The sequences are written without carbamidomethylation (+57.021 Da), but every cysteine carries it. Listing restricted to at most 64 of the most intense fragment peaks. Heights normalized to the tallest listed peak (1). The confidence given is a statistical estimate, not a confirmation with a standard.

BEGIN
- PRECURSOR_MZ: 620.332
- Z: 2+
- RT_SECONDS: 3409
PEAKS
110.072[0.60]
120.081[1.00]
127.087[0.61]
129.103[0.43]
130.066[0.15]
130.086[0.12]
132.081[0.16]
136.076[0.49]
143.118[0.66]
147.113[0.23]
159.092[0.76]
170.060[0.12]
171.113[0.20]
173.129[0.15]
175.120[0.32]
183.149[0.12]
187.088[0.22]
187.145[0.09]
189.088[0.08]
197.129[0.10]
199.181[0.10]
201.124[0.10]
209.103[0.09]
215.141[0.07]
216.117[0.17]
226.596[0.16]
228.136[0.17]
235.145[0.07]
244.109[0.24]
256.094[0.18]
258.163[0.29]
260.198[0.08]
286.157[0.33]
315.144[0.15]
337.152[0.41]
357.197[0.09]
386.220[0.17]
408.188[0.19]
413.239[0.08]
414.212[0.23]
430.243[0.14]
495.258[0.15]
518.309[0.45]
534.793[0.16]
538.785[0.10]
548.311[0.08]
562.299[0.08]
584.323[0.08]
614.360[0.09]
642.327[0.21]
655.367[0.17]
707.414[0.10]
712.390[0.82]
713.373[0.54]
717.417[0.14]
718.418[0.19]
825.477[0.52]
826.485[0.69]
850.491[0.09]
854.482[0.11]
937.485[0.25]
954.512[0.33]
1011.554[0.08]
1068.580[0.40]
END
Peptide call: VWQIAFGSGFK (confidence 0.98)
Molecular formula: C61H86N14O14
Intensity explained: 32%
Bonds covered: 6 of 10
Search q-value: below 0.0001
Assignments:
immonium F 120.081
y1-H2O+ 129.103
y1-NH3+ 130.086
y1+ 147.113
immonium W 159.092
a2+ 258.163
b2+ 286.157
a3+ 386.220
b3+ 414.212
y5+ 495.258
y6+ 642.327
y7+ 713.373
y9-NH3+ 937.485
y9+ 954.512

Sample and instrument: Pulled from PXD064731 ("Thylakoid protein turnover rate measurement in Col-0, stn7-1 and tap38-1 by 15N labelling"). The sample comes from Arabidopsis thaliana. Sample conditions: strain: Col-0; genotype: wild type; treatment: 15N metabolic labelling. Enzyme: trypsin. Spectra from Orbitrap Exploris 240, fragmentation method HCD.